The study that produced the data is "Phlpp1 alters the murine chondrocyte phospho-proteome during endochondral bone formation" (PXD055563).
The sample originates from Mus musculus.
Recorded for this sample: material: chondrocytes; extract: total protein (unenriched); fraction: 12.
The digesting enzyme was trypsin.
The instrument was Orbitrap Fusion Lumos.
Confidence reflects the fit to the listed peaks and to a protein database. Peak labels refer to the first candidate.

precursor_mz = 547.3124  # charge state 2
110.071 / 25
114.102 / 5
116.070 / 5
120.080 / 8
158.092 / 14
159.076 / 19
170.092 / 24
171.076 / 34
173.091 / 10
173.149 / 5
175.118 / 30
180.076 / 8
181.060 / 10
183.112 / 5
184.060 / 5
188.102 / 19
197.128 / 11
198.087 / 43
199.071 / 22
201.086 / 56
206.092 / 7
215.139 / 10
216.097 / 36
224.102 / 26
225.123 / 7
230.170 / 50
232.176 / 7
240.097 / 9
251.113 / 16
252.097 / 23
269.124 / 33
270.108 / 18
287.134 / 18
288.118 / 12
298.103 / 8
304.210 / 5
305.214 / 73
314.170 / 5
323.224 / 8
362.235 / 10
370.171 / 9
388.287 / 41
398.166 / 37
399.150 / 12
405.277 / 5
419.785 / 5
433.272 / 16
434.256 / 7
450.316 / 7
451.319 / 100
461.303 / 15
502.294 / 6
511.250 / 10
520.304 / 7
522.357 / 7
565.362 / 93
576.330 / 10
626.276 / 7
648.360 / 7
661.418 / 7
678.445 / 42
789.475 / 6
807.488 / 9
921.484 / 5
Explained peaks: int SA at 159.076, int AE-CO at 173.091, a2 at 188.102, b2-H2O at 198.087, b2-NH3 at 199.071, int AE at 201.086, b2 at 216.097, b3-H2O at 269.124, b3-NH3 at 270.108, b3 at 287.134, int SAE at 288.118, intact tag at 305.214, int AEL at 314.170, b4-H2O at 398.166, b4-NH3 at 399.150, y1 at 451.319, b5-H2O at 511.250, y2 at 565.362, b6-NH3 at 626.276, y3-NH3 at 661.418, y3 at 678.445, y4-H2O at 789.475, y4 at 807.488
Best candidate: QSAELNK[TMTpro]
Probability: 99%
Alternative assignments: none
Modifications: a TMTpro tag on K7 | Formula: C40[13C]7H81N11[15N]2O16 | Theoretical neutral mass: 1092.6100 Da | Mass error: +0.2 ppm | Cleavages seen: 5 of 6 | Protein match: Kinectin (Ktn1, Q61595) | Organism: Mus musculus | Observed mass: 1092.610 Da